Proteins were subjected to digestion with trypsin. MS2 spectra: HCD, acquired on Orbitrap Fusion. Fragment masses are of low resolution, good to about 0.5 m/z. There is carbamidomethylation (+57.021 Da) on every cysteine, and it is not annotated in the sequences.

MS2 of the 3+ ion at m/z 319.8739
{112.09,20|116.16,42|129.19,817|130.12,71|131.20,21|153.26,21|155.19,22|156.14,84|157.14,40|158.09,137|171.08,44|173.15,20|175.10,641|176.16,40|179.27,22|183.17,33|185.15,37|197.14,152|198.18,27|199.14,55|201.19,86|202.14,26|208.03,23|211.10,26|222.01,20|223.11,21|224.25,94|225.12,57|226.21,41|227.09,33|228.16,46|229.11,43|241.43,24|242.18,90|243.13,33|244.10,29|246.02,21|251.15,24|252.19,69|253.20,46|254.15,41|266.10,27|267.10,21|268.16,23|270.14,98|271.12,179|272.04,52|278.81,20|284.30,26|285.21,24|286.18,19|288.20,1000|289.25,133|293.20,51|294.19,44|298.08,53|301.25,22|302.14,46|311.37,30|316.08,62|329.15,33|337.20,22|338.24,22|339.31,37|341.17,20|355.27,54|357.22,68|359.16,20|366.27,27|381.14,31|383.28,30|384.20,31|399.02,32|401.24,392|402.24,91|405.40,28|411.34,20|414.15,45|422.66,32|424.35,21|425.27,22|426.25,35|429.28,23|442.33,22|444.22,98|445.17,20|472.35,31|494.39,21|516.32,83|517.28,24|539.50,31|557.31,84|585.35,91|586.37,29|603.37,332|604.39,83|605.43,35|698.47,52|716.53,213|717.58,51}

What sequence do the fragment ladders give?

The precursor ion at m/z 319.8739 carries charge 3+, so its neutral mass is 956.600 Da.

The y-ion series, read from the C-terminus, with a start of 19.018 (water plus a proton):
y1 175.10: +156.08 = R
y2 288.20: +113.10 = L/I
y3 401.24: +113.04 = L/I
y4 516.32: +115.08 = D
y5 603.37: +87.05 = S
y6 716.53: +113.16 = L/I
From the final y ion to the whole peptide (MH+): 241.08 = a mass that would fit K/Q + L/I

From the N-terminus, the b series, with one proton (1.007) as its origin:
b2 242.18: +241.17 = a mass that would fit K/Q + L/I
b3 355.27: +113.09 = L/I
b4 442.33: +87.06 = S
b5 557.31: +114.98 = D
From the last b ion up to MH+ less water: 382.29 = a gap, left open

Partial sequence: {241.17}LSDLLR. L = Leu or Ile.

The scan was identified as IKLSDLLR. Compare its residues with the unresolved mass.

Gap 241.17 -> IK (241.179)
Peptide mass: 956.602 Da (calculated).

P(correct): 99%
Fragment annotation:
y2 288.20
y1 175.10
y3 401.24
y5 603.37
y6 716.53
y2-NH3 or b5-NH3++ 271.12
y1-NH3 158.09
b5-H2O++ or y2-H2O 270.14
b2-H2O 224.25
y5-H2O 585.35
y3 isotope 402.24
b2 242.18
y3++ 201.19
b5 557.31
y4 516.32
y5 isotope 604.39
b3 355.27
y6 isotope 717.58
y5-H2O isotope 586.37
y4 isotope 517.28
b4 442.33